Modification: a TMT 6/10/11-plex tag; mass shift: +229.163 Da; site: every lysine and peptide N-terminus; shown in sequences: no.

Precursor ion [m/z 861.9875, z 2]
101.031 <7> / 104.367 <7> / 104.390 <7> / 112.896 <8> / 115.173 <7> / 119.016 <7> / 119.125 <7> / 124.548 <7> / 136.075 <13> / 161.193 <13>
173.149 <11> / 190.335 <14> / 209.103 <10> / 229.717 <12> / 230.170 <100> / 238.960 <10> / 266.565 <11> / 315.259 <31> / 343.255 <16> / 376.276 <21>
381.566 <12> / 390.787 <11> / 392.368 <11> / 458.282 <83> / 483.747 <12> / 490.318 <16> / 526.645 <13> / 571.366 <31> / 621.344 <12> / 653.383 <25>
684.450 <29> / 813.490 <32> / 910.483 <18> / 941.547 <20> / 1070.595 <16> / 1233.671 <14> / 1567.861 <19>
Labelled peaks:
ion	m/z
y1	376.276
y2	490.318
y3	653.383
y5	910.483
b1	343.255
b2	458.282
b3	571.366
b4	684.450
b5	813.490
b6	941.547
b7	1070.595
a1	315.259
Y immonium	136.075
cleaved tag	230.170
Interpretation: LDLLEQEYNK [almost certain, 99%]
Mods: only the fixed ones
Theoretical neutral mass: 1721.9605 Da
Intensity explained: 65%
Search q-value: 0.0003
Protein match: Centrosomal protein of 57 kDa (CEP57, A0A8C0YZA9)
Residues: 189-198
Taxon: Canis lupus
Order not shown by the fragments: none

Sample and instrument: Taxon: Canis lupus familiaris. Conditions of this sample: strain: MDCK-II. The proteins were cleaved with trypsin. The spectra were recorded on Orbitrap Fusion Lumos.